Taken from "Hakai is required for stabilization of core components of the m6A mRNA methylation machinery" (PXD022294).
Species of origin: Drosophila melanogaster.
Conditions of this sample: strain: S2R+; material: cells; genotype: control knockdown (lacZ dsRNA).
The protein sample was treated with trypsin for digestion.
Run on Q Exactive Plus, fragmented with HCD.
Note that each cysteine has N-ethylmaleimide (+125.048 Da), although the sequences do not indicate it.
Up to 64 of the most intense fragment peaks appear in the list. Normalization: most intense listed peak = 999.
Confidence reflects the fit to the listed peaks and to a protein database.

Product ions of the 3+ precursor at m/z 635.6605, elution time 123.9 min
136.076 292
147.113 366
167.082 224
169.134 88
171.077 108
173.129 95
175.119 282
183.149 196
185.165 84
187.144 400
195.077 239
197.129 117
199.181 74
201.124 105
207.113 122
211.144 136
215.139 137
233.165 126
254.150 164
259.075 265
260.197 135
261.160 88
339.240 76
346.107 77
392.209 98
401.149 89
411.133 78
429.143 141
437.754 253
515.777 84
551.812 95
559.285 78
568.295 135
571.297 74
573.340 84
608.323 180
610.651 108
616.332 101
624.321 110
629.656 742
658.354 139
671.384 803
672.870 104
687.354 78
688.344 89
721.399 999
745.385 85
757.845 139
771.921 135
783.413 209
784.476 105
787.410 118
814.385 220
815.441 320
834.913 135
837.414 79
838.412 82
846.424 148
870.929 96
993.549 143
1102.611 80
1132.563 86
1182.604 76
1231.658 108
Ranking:
1. QM(+15.99)STPIELDDRETLIK | very high
Mods: oxidation on M2; Monoisotopic mass: 1903.9561 Da; Matched intensity: 49%; Bond coverage: 10 of 15; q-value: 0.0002; Protein: T-complex protein 1 subunit delta (CCT4, Q9VK69); Location: 143-158; Species: Drosophila melanogaster; Residues the ladder does not order: Q1-M2, L8-D9, D10-T13
Peak assignments: 721.399 (y12 2+); 629.656 (prec-H2O 3+); 187.144 (y3 2+); 147.113 (y1); 815.441 (y14 2+); 259.075 (b2-NH3); 437.754 (y7 2+); 814.385 (b14-H2O 2+); 183.149 (PI-CO internal); 757.845 (b13-H2O 2+); 215.139 (TL internal); 211.144 (PI internal); 568.295 (PIELD internal); 260.197 (y2); 771.921 (y13 2+); 197.129 (TL-H2O internal); 1231.658 (y10); 672.870 (y11 2+); 616.332 (y10 2+); 870.929 (b15-H2O 2+); 551.812 (y9 2+); 1102.611 (y9); 346.107 (b3-NH3)
Probably mixed in: RFETPGVLNFSPEEKR (3+), giving 175.119 (y1); 658.354 (y5); 688.344 (b6); 745.385 (y6); 787.410 (b7)